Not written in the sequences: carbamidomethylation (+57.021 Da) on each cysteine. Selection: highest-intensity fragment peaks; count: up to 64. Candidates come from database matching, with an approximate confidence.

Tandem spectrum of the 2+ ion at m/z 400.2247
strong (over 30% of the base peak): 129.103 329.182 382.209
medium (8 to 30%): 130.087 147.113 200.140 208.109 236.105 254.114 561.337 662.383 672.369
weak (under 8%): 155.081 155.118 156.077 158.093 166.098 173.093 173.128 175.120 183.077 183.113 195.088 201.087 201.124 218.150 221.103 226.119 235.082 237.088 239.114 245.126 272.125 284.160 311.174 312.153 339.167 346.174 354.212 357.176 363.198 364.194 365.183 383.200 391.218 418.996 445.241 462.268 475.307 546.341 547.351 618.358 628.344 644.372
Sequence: HTVVTSR
Chance of being right: 99%
Modified residues: none; Elemental formula: C33H58N12O11; Calculated mass: 798.4348 Da; Intensity explained: 15%; Protein: Inter-alpha-trypsin inhibitor heavy chain H4 (ITIH4, Q14624); Precursor neutral mass: 798.435 Da; Termini: one end was not made by the enzyme; Residues the ladder does not order: T5-S6
Peak assignments: y1 (175.120); y3 (363.198); y4 (462.268); y5 (561.337); y6 (662.383); b2 (239.114); y1-NH3 (158.093); y2-NH3 (245.126); y3-NH3 (346.174); y4-NH3 (445.241); y6-H2O (644.372); b2-H2O (221.103); precursor-H2O(2+) (391.218)

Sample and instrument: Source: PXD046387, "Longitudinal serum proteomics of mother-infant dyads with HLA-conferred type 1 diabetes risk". The sample derives from Homo sapiens. Recorded for this sample: material: serum; clinical group: HLA-conferred type 1 diabetes risk. Protease for the digest: trypsin. Fragment spectra were generated by HCD and measured on Q Exactive HF.